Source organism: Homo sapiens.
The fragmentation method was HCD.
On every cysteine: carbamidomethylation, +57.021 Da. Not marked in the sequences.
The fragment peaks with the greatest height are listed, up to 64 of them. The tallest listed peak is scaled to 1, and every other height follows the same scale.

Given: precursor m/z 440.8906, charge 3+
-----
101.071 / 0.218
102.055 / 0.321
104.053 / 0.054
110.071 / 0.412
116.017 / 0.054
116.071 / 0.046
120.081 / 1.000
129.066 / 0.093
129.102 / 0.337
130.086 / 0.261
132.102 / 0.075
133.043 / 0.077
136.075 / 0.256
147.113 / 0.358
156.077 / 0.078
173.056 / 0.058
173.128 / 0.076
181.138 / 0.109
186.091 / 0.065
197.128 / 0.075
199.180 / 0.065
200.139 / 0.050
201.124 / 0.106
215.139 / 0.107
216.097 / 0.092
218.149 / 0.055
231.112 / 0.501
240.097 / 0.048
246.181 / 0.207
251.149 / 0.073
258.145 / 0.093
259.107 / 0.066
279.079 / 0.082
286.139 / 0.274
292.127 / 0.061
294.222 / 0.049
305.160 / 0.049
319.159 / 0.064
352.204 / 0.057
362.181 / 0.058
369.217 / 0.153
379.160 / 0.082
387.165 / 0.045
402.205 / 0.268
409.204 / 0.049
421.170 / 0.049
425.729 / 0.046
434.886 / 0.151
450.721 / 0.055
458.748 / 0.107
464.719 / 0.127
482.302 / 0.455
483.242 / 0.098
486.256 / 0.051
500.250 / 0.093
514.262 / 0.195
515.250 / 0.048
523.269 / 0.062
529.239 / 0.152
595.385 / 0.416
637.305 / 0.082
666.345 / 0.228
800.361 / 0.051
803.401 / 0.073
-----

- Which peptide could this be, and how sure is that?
  1. QFELHYQEVK (0.99)

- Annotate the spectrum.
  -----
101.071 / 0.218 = a(1)
102.055 / 0.321 = imm E
104.053 / 0.054 = none
110.071 / 0.412 = imm H
116.017 / 0.054 = none
116.071 / 0.046 = none
120.081 / 1.000 = imm F
129.066 / 0.093 = none
129.102 / 0.337 = y(1)-H2O
130.086 / 0.261 = y(1)-NH3
132.102 / 0.075 = none
133.043 / 0.077 = none
136.075 / 0.256 = imm Y
147.113 / 0.358 = y(1)
156.077 / 0.078 = none
173.056 / 0.058 = none
173.128 / 0.076 = none
181.138 / 0.109 = none
186.091 / 0.065 = none
197.128 / 0.075 = none
199.180 / 0.065 = none
200.139 / 0.050 = none
201.124 / 0.106 = none
215.139 / 0.107 = none
216.097 / 0.092 = none
218.149 / 0.055 = none
231.112 / 0.501 = none
240.097 / 0.048 = none
246.181 / 0.207 = y(2)
251.149 / 0.073 = LH internal
258.145 / 0.093 = none
259.107 / 0.066 = b(2)-NH3
279.079 / 0.082 = none
286.139 / 0.274 = none
292.127 / 0.061 = YQ internal
294.222 / 0.049 = none
305.160 / 0.049 = none
319.159 / 0.064 = b(5)-H2O++
352.204 / 0.057 = none
362.181 / 0.058 = none
369.217 / 0.153 = none
379.160 / 0.082 = none
387.165 / 0.045 = b(3)-H2O
402.205 / 0.268 = y(6)++
409.204 / 0.049 = none
421.170 / 0.049 = YQE internal
425.729 / 0.046 = none
434.886 / 0.151 = p-H2O+++
450.721 / 0.055 = none
458.748 / 0.107 = y(7)++
464.719 / 0.127 = b(7)-H2O++
482.302 / 0.455 = none
483.242 / 0.098 = none
486.256 / 0.051 = y(4)-NH3
500.250 / 0.093 = b(4)-H2O
514.262 / 0.195 = y(8)-H2O++
515.250 / 0.048 = none
523.269 / 0.062 = y(8)++
529.239 / 0.152 = b(8)-H2O++
595.385 / 0.416 = none
637.305 / 0.082 = b(5)-H2O
666.345 / 0.228 = y(5)
800.361 / 0.051 = none
803.401 / 0.073 = y(6)
-----

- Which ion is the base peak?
  m/z 120.081 is labelled imm F, which refers to the immonium ion of phenylalanine.

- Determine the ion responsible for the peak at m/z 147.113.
  m/z 147.113 is identified as y(1), representing the last residue (K), charge 1+.

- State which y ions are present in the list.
  y1, y2, y5, y6, y7 and y8.